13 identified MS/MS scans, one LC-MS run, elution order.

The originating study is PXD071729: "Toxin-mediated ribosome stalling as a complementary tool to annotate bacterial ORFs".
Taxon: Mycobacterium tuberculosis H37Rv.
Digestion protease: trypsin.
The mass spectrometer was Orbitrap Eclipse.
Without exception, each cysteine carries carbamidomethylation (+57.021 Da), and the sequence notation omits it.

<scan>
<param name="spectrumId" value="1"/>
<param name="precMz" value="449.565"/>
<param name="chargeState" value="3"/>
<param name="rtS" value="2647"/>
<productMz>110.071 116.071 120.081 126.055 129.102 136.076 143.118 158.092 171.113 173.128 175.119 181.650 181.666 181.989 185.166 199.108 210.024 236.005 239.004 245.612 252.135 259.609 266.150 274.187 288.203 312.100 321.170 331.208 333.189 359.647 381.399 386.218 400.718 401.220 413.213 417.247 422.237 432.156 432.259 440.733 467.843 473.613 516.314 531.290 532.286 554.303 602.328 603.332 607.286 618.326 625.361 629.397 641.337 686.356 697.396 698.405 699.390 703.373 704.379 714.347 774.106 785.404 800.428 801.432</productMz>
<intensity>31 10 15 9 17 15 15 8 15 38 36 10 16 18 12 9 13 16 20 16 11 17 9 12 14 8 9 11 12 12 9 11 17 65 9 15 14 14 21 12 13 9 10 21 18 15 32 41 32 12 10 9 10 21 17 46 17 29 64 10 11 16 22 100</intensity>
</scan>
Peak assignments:
175.119: y1
288.203: y2
417.247: y3
554.303: y4
641.337: y5
321.170: y5^2+
607.286: b5
158.092: y1-NH3
110.071: Imm-H
120.081: Imm-F
Best candidate: RFTSDVSHELR
Confidence in the match: confident
Molecular formula: C57H91N19O19
Source protein: Sensor histidine kinase MtrB (mtrB, P9WGK9)
Observed mass: 1345.673 Da

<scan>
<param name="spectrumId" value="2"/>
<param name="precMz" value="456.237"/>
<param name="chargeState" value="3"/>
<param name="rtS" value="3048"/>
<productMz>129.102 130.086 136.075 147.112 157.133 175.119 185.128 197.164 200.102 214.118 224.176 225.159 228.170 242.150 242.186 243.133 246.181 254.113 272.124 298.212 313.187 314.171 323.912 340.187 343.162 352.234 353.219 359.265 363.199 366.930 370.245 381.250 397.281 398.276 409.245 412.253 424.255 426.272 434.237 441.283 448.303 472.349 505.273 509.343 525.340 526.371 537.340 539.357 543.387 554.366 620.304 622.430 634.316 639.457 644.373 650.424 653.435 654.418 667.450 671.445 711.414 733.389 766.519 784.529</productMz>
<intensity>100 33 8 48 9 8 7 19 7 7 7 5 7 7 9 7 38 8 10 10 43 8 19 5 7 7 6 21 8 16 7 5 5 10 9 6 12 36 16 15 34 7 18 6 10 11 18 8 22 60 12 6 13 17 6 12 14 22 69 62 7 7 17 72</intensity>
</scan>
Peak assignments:
175.119: y1
363.199: y3
434.237: y4
505.273: y5
634.316: y6
620.304: b6
733.389: b7
136.075: Imm-Y
Best candidate: KAAEGYLEAATSR
Confidence in the match: fairly confident
Molecular formula: C58H95N17O21
Source protein: Heparin-binding hemagglutinin (hbhA, P9WIP9)
Observed mass: 1365.689 Da

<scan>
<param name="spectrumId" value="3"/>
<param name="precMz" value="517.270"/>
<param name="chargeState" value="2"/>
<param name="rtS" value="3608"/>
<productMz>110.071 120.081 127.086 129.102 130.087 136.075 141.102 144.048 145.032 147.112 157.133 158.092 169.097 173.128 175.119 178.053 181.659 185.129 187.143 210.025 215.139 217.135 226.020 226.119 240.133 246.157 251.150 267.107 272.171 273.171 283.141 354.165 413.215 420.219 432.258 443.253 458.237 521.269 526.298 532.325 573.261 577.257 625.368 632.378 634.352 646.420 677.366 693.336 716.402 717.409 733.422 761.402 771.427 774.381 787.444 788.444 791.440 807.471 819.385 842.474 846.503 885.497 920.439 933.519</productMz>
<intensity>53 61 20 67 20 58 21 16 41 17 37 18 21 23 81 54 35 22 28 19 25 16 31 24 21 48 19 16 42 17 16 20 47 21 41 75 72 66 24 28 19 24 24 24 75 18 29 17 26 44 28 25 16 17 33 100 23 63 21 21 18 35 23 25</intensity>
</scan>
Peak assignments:
175.119: y1
246.157: y2
458.237: y4
573.261: y5
920.439: y8
185.129: b2
158.092: y1-NH3
157.133: a2
136.075: Imm-Y
Best candidate: IAYLDPDAR
Confidence in the match: confident
Molecular formula: C46H72N12O15
Source protein: Probable transport accessory protein MmpS2 (mmpS2, P9WJT3)
Observed mass: 1032.525 Da

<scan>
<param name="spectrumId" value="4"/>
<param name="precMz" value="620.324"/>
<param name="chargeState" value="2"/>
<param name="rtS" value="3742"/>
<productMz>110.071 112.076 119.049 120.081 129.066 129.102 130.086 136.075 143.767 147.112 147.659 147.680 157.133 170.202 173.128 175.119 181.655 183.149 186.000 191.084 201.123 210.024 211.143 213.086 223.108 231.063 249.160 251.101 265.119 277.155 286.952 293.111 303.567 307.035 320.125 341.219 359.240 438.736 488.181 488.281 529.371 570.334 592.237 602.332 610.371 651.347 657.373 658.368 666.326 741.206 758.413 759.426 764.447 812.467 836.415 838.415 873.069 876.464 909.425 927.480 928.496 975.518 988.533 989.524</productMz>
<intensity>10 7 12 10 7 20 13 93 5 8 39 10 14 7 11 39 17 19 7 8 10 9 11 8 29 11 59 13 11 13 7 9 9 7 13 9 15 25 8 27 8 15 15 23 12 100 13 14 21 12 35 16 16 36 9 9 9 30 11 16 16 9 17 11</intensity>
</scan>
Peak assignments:
175.119: y1
666.326: y6
876.464: y8
438.736: y8^2+
201.123: b2
909.425: b8
812.467: y8-CH4SO
173.128: a2
136.075: Imm-Y
Best candidate: VTYPLSTM(ox)VGR
Confidence in the match: fairly confident
Molecular formula: C54H90N14O17S
Source protein: 2'-acyl-2-O-sulfo-trehalose (hydroxy)phthioceranyltransferase PapA1 (papA1, P9WIK9)
Observed mass: 1238.633 Da

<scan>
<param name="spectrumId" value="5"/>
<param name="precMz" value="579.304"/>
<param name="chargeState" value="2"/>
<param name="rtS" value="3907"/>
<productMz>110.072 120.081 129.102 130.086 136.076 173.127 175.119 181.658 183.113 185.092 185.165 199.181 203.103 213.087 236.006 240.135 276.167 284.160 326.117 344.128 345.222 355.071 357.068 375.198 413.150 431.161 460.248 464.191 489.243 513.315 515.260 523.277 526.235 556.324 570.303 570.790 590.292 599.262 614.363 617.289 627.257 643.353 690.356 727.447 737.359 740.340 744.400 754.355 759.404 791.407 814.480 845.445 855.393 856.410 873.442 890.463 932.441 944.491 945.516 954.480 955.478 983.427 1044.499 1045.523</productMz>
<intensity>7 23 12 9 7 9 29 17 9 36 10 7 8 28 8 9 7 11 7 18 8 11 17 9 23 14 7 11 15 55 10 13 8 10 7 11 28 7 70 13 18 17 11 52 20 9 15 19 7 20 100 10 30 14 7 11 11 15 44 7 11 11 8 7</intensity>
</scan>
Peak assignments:
175.119: y1
345.222: y3
513.315: y5
614.363: y6
727.447: y7
814.480: y8
945.516: y9
213.087: b2
344.128: b3
431.161: b4
326.117: b3-H2O
413.150: b4-H2O
526.235: b5-H2O
185.092: a2
570.303: p-H2O^2+
570.790: p-NH3^2+
240.135: int PAA
Best candidate: DPMSITPAAVR
Confidence in the match: confident
Molecular formula: C49H84N14O16S
Source protein: Phthiodiolone/phenolphthiodiolone dimycocerosates ketoreductase (Rv2951c, P9WIB7)
Observed mass: 1156.593 Da

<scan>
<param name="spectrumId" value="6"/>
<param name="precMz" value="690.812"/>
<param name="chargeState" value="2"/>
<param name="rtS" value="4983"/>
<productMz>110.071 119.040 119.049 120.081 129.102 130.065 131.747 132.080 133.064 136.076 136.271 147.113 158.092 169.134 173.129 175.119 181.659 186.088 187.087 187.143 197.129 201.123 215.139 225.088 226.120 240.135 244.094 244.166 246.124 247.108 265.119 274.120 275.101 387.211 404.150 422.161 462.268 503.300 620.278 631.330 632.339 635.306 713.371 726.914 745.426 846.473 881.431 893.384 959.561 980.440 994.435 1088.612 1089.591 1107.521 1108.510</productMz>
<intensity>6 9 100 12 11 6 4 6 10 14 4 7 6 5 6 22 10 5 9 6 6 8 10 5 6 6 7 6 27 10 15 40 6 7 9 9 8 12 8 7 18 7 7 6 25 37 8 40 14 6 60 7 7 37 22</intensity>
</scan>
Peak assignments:
175.119: y1
620.278: y5
893.384: y8
994.435: y9
1107.521: y10
274.120: b2
387.211: b3
158.092: y1-NH3
246.124: a2
Best candidate: SWLTGSESGWDR
Confidence in the match: fairly confident
Molecular formula: C60H85N17O21
Source protein: Phosphoribosylaminoimidazole-succinocarboxamide synthase (purC, P9WHN1)
Observed mass: 1379.609 Da

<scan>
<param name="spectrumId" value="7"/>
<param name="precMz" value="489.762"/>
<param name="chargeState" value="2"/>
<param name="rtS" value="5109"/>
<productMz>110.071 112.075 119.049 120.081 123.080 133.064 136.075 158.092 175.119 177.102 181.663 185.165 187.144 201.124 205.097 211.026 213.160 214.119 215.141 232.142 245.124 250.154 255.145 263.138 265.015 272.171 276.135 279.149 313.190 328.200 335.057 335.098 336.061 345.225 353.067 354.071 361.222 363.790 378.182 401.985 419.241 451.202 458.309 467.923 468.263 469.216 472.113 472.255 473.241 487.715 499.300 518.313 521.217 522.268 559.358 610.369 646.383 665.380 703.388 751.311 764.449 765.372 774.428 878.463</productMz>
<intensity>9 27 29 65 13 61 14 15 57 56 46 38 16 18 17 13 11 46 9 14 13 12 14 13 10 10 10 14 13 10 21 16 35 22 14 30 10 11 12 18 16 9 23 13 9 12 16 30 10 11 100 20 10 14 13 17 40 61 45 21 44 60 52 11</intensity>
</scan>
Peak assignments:
175.119: y1
232.142: y2
499.300: y5
250.154: y5^2+
703.388: y7
774.428: y8
205.097: b2
276.135: b3
158.092: y1-NH3
177.102: a2
120.081: Imm-F
Best candidate: GFAGFPIGGR
Confidence in the match: confident
Molecular formula: C46H67N13O11
Source protein: Probable malate:quinone oxidoreductase (mqo, P9WJP5)
Observed mass: 977.509 Da

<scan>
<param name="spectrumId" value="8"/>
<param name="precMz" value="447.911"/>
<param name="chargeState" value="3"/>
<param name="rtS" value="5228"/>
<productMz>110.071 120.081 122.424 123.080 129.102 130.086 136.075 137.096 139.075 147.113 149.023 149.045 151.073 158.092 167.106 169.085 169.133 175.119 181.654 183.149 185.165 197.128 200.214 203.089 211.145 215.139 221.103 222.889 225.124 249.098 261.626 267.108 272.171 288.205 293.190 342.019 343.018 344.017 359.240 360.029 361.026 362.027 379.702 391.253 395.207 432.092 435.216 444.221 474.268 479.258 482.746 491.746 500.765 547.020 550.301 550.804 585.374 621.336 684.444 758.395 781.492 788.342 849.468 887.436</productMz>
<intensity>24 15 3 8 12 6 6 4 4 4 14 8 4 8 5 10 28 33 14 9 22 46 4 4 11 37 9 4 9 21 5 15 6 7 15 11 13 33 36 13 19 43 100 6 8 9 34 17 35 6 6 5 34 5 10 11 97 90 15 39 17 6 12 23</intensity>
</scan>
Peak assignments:
175.119: y1
288.205: y2
359.240: y3
474.268: y4
621.336: y5
758.395: y6
379.702: y6^2+
887.436: y7
444.221: y7^2+
500.765: y8^2+
550.301: y9^2+
158.092: y1-NH3
435.216: y7-H2O^2+
225.124: b2-H2O
215.139: a2
249.098: int EH-H2O
267.108: int EH
479.258: int VLEH
110.071: Imm-H
120.081: Imm-F
550.804: y9^2+ 13C
Best candidate: ELVLEHFDAIR
Confidence in the match: confident
Molecular formula: C61H96N16O18
Source protein: dTDP-4-amino-4,6-dideoxyglucose formyltransferase (Rv3404c, P9WKZ3)
Observed mass: 1340.711 Da

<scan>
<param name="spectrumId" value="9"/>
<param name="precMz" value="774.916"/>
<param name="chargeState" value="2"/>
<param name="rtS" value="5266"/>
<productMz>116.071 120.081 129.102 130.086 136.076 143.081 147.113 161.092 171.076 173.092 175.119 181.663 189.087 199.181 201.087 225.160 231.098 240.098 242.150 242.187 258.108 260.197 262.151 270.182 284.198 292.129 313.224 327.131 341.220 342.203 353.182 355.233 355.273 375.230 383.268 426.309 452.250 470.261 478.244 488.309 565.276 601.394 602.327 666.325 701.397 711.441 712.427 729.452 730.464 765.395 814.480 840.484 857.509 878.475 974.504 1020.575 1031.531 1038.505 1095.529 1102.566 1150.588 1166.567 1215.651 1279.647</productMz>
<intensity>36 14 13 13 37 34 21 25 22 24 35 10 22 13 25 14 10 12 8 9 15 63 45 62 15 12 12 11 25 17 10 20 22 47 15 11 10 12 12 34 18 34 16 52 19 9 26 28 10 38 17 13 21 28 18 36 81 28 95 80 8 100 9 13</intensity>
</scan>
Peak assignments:
175.119: y1
478.244: y4
565.276: y5
666.325: y6
765.395: y7
878.475: y8
1038.505: y9
1095.529: y10
1166.567: y11
1279.647: y12
270.182: b3
383.268: b4
602.327: y6-CH4SO
701.397: y7-CH4SO
814.480: y8-CH4SO
974.504: y9-CH4SO
1031.531: y10-CH4SO
1102.566: y11-CH4SO
1215.651: y12-CH4SO
129.102: a2
242.187: a3
355.273: a4
242.150: int IAG
284.198: int GLI
355.233: int GLIA
Best candidate: VGLIAGCLVTSGVM(ox)R
Confidence in the match: confident
Molecular formula: C65H117N19O20S2
Source protein: Translation initiation factor IF-2 (infB, P9WKK1)
Observed mass: 1547.817 Da

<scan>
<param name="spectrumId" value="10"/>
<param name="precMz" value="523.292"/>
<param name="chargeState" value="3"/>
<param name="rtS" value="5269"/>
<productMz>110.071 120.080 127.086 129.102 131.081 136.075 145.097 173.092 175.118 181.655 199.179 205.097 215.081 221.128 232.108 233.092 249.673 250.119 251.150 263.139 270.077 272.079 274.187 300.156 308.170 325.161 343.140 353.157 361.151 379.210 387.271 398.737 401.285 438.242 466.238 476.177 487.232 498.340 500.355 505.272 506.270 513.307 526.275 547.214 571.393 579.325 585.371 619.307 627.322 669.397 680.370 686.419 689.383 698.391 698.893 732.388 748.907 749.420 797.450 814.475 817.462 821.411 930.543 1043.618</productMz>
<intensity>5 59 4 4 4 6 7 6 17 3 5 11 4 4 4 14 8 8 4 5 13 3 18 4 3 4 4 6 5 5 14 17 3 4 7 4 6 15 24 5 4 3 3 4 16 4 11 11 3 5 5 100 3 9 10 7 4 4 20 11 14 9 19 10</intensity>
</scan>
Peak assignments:
175.118: y1
401.285: y3
498.340: y4
249.673: y4^2+
585.371: y5
686.419: y6
817.462: y7
930.543: y8
1043.618: y9
698.391: y13^2+
748.907: y14^2+
173.092: b2
669.397: y6-NH3
513.307: y9-H2O^2+
689.383: y13-H2O^2+
145.097: a2
353.157: int GSAH
110.071: Imm-H
698.893: y13^2+ 13C
Best candidate: ATGSAHLLMTSPLLR
Confidence in the match: confident
Molecular formula: C68H118N20O20S
Source protein: ESX-3 secretion system protein EccC3 (eccC3, P9WNA9)
Observed mass: 1566.854 Da

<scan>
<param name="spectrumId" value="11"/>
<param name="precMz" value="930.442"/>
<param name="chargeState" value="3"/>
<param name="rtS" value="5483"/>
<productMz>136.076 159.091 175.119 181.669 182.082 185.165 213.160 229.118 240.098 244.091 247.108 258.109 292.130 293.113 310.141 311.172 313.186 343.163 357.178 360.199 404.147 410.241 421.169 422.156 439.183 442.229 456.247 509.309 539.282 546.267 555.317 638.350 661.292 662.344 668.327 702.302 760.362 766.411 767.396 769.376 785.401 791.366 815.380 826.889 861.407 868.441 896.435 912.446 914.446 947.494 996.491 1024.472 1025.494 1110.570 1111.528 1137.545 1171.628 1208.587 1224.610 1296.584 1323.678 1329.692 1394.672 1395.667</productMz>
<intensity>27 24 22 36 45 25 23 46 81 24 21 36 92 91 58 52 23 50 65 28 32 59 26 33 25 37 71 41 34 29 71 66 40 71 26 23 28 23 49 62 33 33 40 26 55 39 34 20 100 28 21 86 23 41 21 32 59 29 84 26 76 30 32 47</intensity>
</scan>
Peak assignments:
175.119: y1
360.199: y4
546.267: y6
661.292: y7
760.362: y8
861.407: y9
1024.472: y10
1137.545: y11
1208.587: y12
1394.672: y13
1296.584: b14
791.366: b16^2+
826.889: b17^2+
240.098: int AGE-H2O
244.091: int AGD
258.109: int AGE
136.076: Imm-Y
159.091: Imm-W
1395.667: y13 13C
Best candidate: SRPAPETAGEAGDGVWAIYTVDADGGAR
Confidence in the match: fairly confident
Molecular formula: C119H181N35O43
Source protein: Uncharacterized protein Rv0313 (Rv0313, P9WL03)
Observed mass: 2788.304 Da
Likely also present: IVDGAVTEEPVNVVEQY (2+, m/z 930.97): y1 182.082, b2 213.160, y2 310.141, y3 439.183, b5 456.247, b6 555.317, b8 785.401, b9 914.446, b11 1110.570, b12 1224.610, b13 1323.678

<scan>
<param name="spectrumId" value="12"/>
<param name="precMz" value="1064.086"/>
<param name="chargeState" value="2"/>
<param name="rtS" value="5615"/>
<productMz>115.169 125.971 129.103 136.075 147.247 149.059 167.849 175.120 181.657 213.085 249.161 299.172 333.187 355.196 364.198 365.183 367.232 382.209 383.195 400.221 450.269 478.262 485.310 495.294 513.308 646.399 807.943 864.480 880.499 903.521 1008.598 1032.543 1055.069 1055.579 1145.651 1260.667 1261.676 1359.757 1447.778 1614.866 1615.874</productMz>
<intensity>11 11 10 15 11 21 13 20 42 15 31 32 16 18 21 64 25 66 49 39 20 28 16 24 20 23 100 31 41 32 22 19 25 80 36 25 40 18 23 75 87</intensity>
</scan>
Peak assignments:
175.120: y1
333.187: y3
646.399: y6
903.521: y8
1145.651: y10
1260.667: y11
1359.757: y12
1614.866: y15
807.943: y15^2+
864.480: y16^2+
299.172: b3
400.221: b4
513.308: b5
382.209: b4-H2O
383.195: b4-NH3
495.294: b5-H2O
485.310: a5
1055.069: p-H2O^2+
1055.579: p-NH3^2+
355.196: int PASV
1615.874: y15 13C
Best candidate: QGLTLPASVDLEKETVITGR
Confidence in the match: confident
Molecular formula: C92H159N25O32
Source protein: Uncharacterized protein Rv0814c (sseC2, P0CG95)
Observed mass: 2126.157 Da

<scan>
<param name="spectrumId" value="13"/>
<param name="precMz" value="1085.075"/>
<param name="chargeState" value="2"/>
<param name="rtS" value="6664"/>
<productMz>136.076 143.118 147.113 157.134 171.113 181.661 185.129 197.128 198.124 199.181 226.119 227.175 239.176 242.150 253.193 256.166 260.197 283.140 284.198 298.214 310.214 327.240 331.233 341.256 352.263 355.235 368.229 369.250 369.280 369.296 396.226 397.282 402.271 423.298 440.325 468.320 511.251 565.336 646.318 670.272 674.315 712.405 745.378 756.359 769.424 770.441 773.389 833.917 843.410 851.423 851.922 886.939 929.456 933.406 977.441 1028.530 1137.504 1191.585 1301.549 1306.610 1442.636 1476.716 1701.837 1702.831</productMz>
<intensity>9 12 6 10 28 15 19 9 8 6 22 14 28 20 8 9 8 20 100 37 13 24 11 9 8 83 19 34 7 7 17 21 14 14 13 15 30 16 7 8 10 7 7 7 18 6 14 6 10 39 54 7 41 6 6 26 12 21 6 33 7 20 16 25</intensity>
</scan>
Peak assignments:
147.113: y1
260.197: y2
331.233: y3
402.271: y4
565.336: y5
712.405: y6
769.424: y7
929.456: y8
1028.530: y9
1191.585: y10
1306.610: y11
1476.716: y13
1701.837: y15
851.423: y15^2+
886.939: y16^2+
171.113: b2
284.198: b3
397.282: b4
468.320: b5
143.118: a2
440.325: a5
157.134: int AI-CO
185.129: int AI
198.124: int PQ-CO
199.181: int IL-CO
226.119: int PQ
227.175: int IL
256.166: int AAI
283.140: int PQG
298.214: int AIL
369.250: int AILA
396.226: int PQGI
511.251: int PQGID
674.315: int PQGIDY
136.076: Imm-Y
851.922: y15^2+ 13C
1702.831: y15 13C
Best candidate: VAILAPQGIDYVCGFYAAIK
Confidence in the match: confident
Molecular formula: C102H157N23O27S
Source protein: Acyl-AMP synthetase (fadD31, I6Y7V6)
Observed mass: 2168.135 Da